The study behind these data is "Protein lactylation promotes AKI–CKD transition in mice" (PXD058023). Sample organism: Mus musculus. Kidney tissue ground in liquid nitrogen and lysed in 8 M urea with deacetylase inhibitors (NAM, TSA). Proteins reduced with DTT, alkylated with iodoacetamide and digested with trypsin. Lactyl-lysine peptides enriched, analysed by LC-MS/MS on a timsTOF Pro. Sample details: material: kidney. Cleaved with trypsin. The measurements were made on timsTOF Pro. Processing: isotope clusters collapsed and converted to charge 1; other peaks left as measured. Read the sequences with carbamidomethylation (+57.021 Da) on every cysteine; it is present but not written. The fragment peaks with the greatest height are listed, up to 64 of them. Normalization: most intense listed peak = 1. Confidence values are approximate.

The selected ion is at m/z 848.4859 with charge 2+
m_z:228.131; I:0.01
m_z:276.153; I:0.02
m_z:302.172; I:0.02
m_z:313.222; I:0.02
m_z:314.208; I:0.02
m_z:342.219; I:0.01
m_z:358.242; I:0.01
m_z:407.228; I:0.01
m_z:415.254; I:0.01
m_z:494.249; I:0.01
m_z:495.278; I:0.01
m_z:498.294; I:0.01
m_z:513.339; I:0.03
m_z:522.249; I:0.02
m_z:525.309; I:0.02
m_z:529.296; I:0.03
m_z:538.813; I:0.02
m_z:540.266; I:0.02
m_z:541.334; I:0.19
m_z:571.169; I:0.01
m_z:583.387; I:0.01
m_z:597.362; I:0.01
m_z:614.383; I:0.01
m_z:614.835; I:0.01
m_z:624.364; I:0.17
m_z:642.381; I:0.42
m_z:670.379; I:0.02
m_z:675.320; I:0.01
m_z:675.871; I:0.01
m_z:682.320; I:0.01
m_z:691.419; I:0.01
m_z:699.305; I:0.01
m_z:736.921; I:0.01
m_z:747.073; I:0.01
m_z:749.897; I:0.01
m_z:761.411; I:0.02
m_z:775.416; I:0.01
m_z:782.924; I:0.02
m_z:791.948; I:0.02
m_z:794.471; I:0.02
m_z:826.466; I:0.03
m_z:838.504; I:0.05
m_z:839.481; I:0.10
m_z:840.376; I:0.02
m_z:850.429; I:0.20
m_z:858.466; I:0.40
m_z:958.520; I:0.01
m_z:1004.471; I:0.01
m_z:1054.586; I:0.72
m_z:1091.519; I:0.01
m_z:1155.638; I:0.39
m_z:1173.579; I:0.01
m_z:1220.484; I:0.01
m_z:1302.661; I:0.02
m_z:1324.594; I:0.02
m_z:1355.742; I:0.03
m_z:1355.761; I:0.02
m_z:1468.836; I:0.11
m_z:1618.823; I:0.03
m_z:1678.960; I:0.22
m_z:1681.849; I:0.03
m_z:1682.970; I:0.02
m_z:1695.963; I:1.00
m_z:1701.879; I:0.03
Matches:
  LNLK[Lactyl]TPVPSDIAISR (moderate)
Observed mass: 1694.957 Da
Matched peaks: b(2) = 228.13; int(K[Lactyl]T) = 302.17; a(3) = 313.22; int(LK[Lactyl]) = 314.21; int(LK[Lactyl]T) = 415.25; int(K[Lactyl]TPV) = 498.29; a(4) = 513.34; int(NLK[Lactyl]T) = 529.30; b(4) = 541.33; a(5) = 614.38; b(5)-H2O = 624.36; b(5) = 642.38; y(7) = 761.41; y(14) 2+ = 791.95; b(7) = 838.50; precursor-H2O 2+ = 839.48; y(8) = 858.47; y(10) = 1054.59; y(11) = 1155.64; y(12) = 1355.76; y(13) = 1468.84; precursor = 1695.96